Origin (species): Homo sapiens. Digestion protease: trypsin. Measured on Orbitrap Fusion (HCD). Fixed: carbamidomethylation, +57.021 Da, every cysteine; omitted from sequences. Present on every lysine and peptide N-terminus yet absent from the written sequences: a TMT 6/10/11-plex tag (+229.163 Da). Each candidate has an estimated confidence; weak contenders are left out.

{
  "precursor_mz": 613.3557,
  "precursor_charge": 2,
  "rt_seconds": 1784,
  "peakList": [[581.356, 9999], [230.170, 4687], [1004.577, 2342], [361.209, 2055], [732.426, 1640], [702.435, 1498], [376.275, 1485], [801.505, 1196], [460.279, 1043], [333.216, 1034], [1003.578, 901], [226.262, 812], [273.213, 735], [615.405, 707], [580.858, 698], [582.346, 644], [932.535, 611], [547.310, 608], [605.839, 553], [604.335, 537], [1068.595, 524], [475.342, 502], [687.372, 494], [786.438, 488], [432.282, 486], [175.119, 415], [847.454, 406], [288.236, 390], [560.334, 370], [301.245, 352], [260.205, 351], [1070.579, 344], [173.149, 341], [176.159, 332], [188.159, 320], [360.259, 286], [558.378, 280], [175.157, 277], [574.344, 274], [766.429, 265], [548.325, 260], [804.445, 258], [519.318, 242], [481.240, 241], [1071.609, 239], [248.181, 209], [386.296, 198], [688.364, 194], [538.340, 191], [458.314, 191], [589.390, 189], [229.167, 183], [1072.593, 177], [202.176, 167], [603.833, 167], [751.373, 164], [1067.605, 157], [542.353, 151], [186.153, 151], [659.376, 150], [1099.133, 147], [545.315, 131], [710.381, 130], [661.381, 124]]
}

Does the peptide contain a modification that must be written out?
Yes. To report: oxidation on M5.

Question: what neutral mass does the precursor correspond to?
Result 1224.697 Da; calc: (m/z − 1.00728) × 2.

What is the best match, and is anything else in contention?
MVSGM[+15.9949]VK
Chance of being right: 99%

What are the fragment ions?
* 581.356 = precursor-CH4SO^2+
* 230.170 = cleaved tag
* 361.209 = b1
* 702.435 = y5-CH4SO
* 376.275 = y1
* 801.505 = y6-CH4SO
* 460.279 = b2
* 333.216 = a1
* 615.405 = y4-CH4SO
* 547.310 = b3
* 604.335 = b4
* 475.342 = y2
* 687.372 = b5-CH4SO
* 786.438 = b6-CH4SO
* 432.282 = a2
* 558.378 = y3-CH4SO
* 766.429 = y5
* 519.318 = a3
* 458.314 = y2-NH3
* 751.373 = b5

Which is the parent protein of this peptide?
Lysine--tRNA ligase (KARS1, Q15046), residues 357 to 363.

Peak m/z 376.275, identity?
The signal at m/z 376.275 is annotated y1: the last residue (K), charge 1+.

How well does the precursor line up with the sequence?
The calculated m/z is 613.3561, so the error is -0.6 ppm.

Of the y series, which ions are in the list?
y1, y2 and y5.